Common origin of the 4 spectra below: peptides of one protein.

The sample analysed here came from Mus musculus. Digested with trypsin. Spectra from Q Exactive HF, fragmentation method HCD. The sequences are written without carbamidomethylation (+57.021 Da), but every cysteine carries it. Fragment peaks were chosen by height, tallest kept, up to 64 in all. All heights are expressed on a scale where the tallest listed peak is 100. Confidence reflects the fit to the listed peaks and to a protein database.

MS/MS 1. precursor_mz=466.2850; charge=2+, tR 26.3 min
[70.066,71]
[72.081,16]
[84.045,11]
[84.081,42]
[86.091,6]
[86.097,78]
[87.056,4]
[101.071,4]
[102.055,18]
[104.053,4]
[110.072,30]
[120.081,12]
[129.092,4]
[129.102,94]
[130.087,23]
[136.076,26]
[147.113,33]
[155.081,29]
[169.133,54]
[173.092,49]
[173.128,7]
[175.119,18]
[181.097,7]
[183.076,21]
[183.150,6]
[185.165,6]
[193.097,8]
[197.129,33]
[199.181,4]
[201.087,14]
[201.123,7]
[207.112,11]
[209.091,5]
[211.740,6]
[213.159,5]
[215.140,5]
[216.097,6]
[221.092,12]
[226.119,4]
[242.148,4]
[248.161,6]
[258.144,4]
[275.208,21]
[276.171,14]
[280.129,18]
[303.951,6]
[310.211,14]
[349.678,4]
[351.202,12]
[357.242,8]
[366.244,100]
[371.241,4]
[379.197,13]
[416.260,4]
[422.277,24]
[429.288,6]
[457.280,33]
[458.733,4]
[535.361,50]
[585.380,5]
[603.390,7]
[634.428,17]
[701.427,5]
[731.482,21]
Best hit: EAPVLFKK (0.99)
Fragment ions: 70.066 imm P, 72.081 imm V, 84.045 imm E-H2O, 84.081 imm K-NH3, 86.097 imm L/I, 102.055 a1, 120.081 imm F, 129.102 y1-H2O, 130.087 y1-NH3, 147.113 y1, 169.133 int(PV-CO), 173.092 a2, 183.076 b2-H2O, 185.165 int(VL-CO), 197.129 int(PV), 201.087 b2, 213.159 int(VL), 275.208 y2, 276.171 int(FK), 280.129 b3-H2O, 310.211 int(PVL), 366.244 y6(2+), 379.197 b4-H2O, 422.277 y3, 457.280 parent-H2O(2+), 535.361 y4, 585.380 int(PVLFK), 634.428 y5, 731.482 y6

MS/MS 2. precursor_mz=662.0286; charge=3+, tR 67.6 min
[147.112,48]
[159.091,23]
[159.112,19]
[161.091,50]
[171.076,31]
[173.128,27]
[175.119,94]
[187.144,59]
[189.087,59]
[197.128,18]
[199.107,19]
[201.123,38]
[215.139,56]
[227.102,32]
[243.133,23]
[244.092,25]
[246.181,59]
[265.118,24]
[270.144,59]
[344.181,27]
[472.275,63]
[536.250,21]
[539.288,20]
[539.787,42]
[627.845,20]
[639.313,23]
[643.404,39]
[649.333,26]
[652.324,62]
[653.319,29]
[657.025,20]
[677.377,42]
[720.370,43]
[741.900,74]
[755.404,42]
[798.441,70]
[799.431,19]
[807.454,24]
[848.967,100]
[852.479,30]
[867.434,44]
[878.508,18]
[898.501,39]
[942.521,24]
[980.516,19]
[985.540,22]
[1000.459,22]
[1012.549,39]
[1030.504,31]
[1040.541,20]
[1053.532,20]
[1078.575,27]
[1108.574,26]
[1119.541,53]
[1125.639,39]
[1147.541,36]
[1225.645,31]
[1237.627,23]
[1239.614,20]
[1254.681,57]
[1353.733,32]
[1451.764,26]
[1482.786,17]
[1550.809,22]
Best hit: TSVTLEVELTRPWPEVK (0.99)
Fragment ions: 147.112 y1, 159.091 imm W, 161.091 a2, 171.076 b2-H2O, 173.128 int(VT-CO), 187.144 int(TL-CO), 189.087 b2, 197.128 int(TL-H2O), 199.107 int(PE-CO), 201.123 int(VT), 215.139 int(TL), 227.102 int(PE), 243.133 int(LE), 246.181 y2, 270.144 b3-H2O, 344.181 int(TLE), 472.275 y4, 627.845 y10(2+), 677.377 y11(2+), 741.900 y12(2+), 755.404 y6, 798.441 y13(2+), 848.967 y14(2+), 898.501 y15(2+), 1012.549 y8, 1125.639 y9, 1254.681 y10, 1482.786 y12

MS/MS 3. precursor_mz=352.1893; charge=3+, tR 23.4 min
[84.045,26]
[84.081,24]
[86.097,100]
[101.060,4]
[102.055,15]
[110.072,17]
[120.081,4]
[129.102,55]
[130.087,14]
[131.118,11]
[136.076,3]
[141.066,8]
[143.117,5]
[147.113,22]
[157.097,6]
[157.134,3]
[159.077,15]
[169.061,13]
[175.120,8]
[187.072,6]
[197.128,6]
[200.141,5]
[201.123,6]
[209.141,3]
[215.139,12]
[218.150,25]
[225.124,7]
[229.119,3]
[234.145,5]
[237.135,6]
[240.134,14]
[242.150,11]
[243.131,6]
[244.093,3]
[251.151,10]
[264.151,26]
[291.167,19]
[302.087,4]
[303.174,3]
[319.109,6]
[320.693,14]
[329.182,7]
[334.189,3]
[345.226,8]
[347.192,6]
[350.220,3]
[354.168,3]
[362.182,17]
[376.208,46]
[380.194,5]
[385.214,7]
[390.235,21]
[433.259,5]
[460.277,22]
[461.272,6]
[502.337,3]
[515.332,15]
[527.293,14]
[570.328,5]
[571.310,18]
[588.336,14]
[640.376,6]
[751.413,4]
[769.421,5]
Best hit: EGVELHVGSK (0.99)
Fragment ions: 84.045 imm E-H2O, 84.081 imm K-NH3, 86.097 imm L/I, 102.055 a1, 110.072 imm H, 129.102 y1-H2O, 130.087 y1-NH3, 147.113 y1, 157.097 int(GV), 159.077 a2, 169.061 b2-H2O, 187.072 b2, 201.123 int(VE-CO), 209.141 int(HV-CO), 229.119 int(VE), 234.145 y2, 237.135 int(HV), 251.151 int(LH), 264.151 y5(2+), 291.167 y3, 320.693 y6(2+), 350.220 int(LHV), 362.182 int(ELH-H2O), 376.208 y7-H2O(2+), 380.194 int(ELH), 385.214 y7(2+), 390.235 y4, 527.293 y5, 640.376 y6, 751.413 y7-H2O, 769.421 y7

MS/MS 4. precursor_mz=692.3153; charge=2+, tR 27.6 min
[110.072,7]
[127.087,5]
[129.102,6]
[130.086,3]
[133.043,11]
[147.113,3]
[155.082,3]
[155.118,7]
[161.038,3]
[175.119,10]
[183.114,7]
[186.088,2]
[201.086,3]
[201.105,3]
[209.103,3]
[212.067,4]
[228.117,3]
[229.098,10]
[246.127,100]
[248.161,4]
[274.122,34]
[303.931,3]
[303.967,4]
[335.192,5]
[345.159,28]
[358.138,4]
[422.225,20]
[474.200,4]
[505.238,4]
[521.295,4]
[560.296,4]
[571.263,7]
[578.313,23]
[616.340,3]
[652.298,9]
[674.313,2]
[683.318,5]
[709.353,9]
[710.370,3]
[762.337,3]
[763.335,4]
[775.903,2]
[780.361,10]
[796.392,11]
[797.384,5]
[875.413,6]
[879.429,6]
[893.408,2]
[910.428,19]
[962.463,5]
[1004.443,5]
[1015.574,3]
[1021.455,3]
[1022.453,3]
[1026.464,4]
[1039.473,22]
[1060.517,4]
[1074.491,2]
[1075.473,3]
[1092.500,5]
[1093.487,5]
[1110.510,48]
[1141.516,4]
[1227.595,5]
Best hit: CLAENSMGVSSTK (0.99)
Fragment ions: 129.102 y1-H2O, 130.086 y1-NH3, 133.043 a1, 147.113 y1, 201.086 int(AE), 246.127 a2, 248.161 y2, 274.122 b2, 335.192 y3, 345.159 b3, 422.225 y4, 474.200 b4, 521.295 y5, 578.313 y6, 683.318 parent-H2O(2+), 709.353 y7, 796.392 y8, 893.408 y9-NH3, 910.428 y9, 1021.455 y10-H2O, 1022.453 y10-NH3, 1039.473 y10, 1092.500 y11-H2O, 1093.487 y11-NH3, 1110.510 y11

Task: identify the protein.
Obscurin (Obscn, A2AAJ9).